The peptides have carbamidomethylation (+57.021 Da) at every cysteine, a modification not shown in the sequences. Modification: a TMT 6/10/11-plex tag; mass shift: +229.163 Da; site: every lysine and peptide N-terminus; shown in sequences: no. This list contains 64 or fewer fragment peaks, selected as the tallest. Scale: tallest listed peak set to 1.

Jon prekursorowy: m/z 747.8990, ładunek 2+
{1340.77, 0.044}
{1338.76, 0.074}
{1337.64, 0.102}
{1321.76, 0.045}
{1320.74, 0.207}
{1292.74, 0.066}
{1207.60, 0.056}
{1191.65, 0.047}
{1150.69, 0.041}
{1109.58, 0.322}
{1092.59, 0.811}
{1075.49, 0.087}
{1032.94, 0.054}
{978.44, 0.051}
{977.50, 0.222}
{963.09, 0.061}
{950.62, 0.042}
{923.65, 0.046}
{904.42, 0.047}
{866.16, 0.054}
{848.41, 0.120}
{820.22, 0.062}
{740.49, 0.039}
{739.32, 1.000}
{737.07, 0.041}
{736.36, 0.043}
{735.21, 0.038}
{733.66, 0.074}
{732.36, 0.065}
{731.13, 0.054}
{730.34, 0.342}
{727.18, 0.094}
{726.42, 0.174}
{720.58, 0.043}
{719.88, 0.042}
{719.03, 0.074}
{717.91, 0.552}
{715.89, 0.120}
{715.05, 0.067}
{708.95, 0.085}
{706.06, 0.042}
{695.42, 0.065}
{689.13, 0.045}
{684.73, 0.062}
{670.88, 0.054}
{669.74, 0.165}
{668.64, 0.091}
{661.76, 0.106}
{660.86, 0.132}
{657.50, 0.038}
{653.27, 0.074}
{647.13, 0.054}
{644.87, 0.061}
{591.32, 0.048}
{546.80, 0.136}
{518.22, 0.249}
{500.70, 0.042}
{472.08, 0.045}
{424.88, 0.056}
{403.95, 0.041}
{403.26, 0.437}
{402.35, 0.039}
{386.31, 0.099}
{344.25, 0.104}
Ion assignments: b1 = 386.31, y3 = 403.26, y4 = 518.22, a3 = 657.50, b8²⁺ = 660.86, prec-H2O²⁺ = 739.32, b4 = 848.41, b5 = 977.50, b5 M+1 = 978.44, b6-NH3 = 1075.49, b6 = 1092.59, y8 = 1109.58, b7 = 1191.65, a8 = 1292.74, b8 = 1320.74, b8 M+1 = 1321.76
Suggested sequence: RWIYEDVER
Confidence: 99%
Precursor error: +0.3 ppm; Explained intensity: 50%; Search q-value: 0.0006; Protein match: Calumenin (CALU, O43852); Location: 103-111; Neutral mass: 1493.783 Da; Stretches of unproven order: W2-Y4

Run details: Organism: Homo sapiens. The protease used was trypsin. The instrument was Orbitrap Fusion Lumos, and the fragmentation method was CID. Fragment masses are of low resolution, good to about 0.5 m/z.